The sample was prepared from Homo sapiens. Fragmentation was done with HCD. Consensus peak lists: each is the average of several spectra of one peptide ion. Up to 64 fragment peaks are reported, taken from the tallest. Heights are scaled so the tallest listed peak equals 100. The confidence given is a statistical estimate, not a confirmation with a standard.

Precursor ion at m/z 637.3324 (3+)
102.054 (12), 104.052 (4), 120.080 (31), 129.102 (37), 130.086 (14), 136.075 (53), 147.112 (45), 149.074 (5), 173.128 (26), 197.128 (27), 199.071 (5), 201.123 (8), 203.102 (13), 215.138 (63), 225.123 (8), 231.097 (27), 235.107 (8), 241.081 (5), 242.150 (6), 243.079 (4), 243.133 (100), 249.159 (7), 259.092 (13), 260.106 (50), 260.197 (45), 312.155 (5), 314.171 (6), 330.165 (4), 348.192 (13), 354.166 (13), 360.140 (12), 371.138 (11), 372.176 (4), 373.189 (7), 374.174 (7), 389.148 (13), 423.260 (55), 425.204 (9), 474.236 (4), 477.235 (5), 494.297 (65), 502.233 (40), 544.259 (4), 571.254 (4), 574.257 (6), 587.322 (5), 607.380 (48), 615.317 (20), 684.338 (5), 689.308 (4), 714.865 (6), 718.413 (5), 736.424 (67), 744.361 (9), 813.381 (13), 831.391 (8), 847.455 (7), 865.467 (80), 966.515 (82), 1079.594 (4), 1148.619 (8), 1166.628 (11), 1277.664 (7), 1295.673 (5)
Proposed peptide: LEMQIESLTEELAYLK [very strong]
Molecular formula: C85H140N18O29S; Bonds covered: 14 of 15
Assigned peaks: 147.112: y1 +K, 260.197: y2 +L, 423.260: y3 +Y, 494.297: y4 +A, 607.380: y5 +L, 736.424: y6 +E, 865.467: y7 +E, 966.515: y8 +T, 1079.594: y9 +L, 1166.628: y10 +S, 1295.673: y11 +E, 243.133: b2 +LE, 374.174: b3 +M, 502.233: b4 +Q, 615.317: b5 +I, 744.361: b6 +E, 831.391: b7 +S, 129.102: y1-H2O, 130.086: y1-NH3, 718.413: y6-H2O, 847.455: y7-H2O, 1148.619: y10-H2O, 1277.664: y11-H2O, 225.123: b2-H2O, 813.381: b7-H2O, 215.138: a2, 474.236: a4, 587.322: a5, 173.128: int. SL-CO, 201.123: int. SL, 203.102: int. TE-CO, 231.097: int. TE, 235.107: int. AY, 241.081: int. EE-H2O, 242.150: int. QI, 259.092: int. EE, 260.106: int. MQ, 312.155: int. IES-H2O, 314.171: int. ELA, 330.165: int. IES, 348.192: int. LAY, 354.166: int. EEL-H2O, 360.140: int. TEE, 371.138: int. EMQ-H2O, 372.176: int. EEL, 373.189: int. MQI, 389.148: int. EMQ, 477.235: int. ELAY, 102.054: immonium E, 104.052: immonium M, 136.075: immonium Y